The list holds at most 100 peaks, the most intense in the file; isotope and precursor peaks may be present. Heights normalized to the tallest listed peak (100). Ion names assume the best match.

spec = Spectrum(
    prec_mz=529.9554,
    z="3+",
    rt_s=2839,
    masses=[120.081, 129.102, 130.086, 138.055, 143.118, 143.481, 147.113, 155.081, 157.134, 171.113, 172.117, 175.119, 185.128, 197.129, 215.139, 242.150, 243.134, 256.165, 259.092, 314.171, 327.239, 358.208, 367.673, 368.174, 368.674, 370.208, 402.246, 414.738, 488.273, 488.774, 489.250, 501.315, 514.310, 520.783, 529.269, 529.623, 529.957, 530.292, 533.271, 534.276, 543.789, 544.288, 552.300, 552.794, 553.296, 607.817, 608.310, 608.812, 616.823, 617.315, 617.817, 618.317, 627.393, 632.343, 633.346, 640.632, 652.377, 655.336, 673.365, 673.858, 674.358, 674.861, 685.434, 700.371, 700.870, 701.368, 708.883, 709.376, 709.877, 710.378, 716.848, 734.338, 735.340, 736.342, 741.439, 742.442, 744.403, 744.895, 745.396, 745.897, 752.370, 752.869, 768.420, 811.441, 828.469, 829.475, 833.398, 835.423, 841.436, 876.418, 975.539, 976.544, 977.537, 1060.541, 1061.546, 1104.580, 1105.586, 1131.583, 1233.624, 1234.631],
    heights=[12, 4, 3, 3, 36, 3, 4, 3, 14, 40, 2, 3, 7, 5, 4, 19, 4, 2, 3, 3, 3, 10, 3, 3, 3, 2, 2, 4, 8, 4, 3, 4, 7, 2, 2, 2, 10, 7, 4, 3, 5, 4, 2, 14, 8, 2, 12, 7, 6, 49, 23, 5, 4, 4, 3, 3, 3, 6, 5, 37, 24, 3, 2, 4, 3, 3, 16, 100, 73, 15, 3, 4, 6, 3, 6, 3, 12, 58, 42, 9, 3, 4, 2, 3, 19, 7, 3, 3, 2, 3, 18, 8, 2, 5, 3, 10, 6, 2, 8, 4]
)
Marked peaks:
* 709.376 = y12++
* 709.877 = y12++ M+1
* 744.895 = y13++
* 617.315 = y10++
* 745.396 = y13++ M+1
* 171.113 = b2
* 673.858 = y11++
* 143.118 = a2
* 674.358 = y11++ M+1
* 617.817 = y10++ M+1
* 828.469 = y7
* 242.150 = b3
* 975.539 = y8
* 710.378 = y12++ M+2
* 157.134 = internal AL-CO
* 552.794 = y9++
* 120.081 = immonium F
* 608.310 = y10-H2O++
* 358.208 = y3
* 1104.580 = y9
* 529.957 = p+++
* 745.897 = y13++ M+2
* 488.273 = y8++
* 976.544 = y8 M+1
* 1233.624 = y10
* 553.296 = y9++ M+1
* 530.292 = p+++ M+1
* 608.812 = y10-H2O++ M+1
* 829.475 = y7 M+1
* 185.128 = internal AL
* 514.310 = y4
* 1105.586 = y9 M+1
* 741.439 = y6
* 543.789 = y9-H2O++
* 618.317 = y10++ M+2
* 243.134 = internal LE
* 700.371 = y12-H2O++
* 147.113 = y1
* 1234.631 = y10 M+1
* 215.139 = internal LE-CO
* 627.393 = y5
* 544.288 = y9-H2O++ M+1
* 129.102 = y1-H2O
* 414.738 = y7++
* 488.774 = y8++ M+1
* 674.861 = y11++ M+2
* 259.092 = internal EQ[Deamidated]
* 130.086 = y1-NH3
* 700.870 = y12-H2O++ M+1
* 701.368 = y12-H2O++ M+2
* 314.171 = internal ALE
* 811.441 = y7-NH3
* 742.442 = y6 M+1
* 256.165 = internal AAL
* 172.117 = b2 M+1
Ranking:
* VAALEQ[Deamidated]FSNLRPNK (99%)
Modified residues: deamidation on Q6
Molecular formula: C70H114N20O22
Calculated monoisotopic mass: 1586.8417 Da
Explained intensity: 83%
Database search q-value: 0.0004
Organism: Caenorhabditis elegans

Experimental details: The specimen is from Caenorhabditis elegans. The study asks how the C. elegans dosage compensation condensin IDC is recruited to the X chromosomes and identifies SDC-3 as an adaptor binding the DPY-27 elbow. Purified recombinant condensin IDC subcomplexes and SDC-3 fragments were cross-linked with BS3 and analysed by cross-linking mass spectrometry to support cryo-EM structural modelling. Sample conditions: treatment: BS3 cross-linking; dose: 0.5 mM BS3; extract: in-gel trypsin digest of cross-linked bands. Proteolysis was carried out with trypsin. MS/MS acquired on Orbitrap Ascend.